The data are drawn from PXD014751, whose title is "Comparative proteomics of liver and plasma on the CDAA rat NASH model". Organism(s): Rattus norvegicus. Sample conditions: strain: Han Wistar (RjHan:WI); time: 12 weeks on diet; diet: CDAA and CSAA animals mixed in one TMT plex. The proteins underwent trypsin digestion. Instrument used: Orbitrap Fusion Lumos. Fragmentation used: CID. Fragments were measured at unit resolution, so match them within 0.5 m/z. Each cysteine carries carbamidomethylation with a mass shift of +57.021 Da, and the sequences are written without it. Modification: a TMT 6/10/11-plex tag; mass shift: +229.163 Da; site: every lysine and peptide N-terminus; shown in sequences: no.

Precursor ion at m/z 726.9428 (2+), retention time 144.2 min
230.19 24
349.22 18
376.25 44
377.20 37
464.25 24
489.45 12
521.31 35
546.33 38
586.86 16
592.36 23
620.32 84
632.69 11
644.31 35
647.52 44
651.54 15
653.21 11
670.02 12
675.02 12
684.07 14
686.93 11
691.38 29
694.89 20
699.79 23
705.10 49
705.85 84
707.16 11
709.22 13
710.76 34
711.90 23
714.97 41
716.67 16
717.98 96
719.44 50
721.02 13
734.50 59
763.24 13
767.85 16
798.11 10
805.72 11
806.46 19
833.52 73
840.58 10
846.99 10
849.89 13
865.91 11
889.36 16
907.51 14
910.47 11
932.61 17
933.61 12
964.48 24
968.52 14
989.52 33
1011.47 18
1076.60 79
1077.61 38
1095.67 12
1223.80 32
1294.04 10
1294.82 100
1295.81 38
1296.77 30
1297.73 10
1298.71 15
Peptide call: FSGVVSTGLK [near certain, 99%]
Mass error: -3.0 ppm | Intensity explained: 46% | Bonds covered: 9 of 9 | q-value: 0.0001 | Protein's organism: Rattus norvegicus | Specificity: one end was not made by the enzyme | Order taken from the database: none
Peaks accounted for: 376.25 (y1), 489.45 (y2), 546.33 (y3), 647.52 (y4), 734.50 (y5), 833.52 (y6), 932.61 (y7), 989.52 (y8), 1076.60 (y9), 464.25 (b2), 521.31 (b3), 620.32 (b4), 719.44 (b5), 806.46 (b6), 907.51 (b7), 964.48 (b8), 349.22 (a1), 592.36 (a4), 691.38 (a5), 717.98 (parent-H2O²⁺), 933.61 (y7 iso1)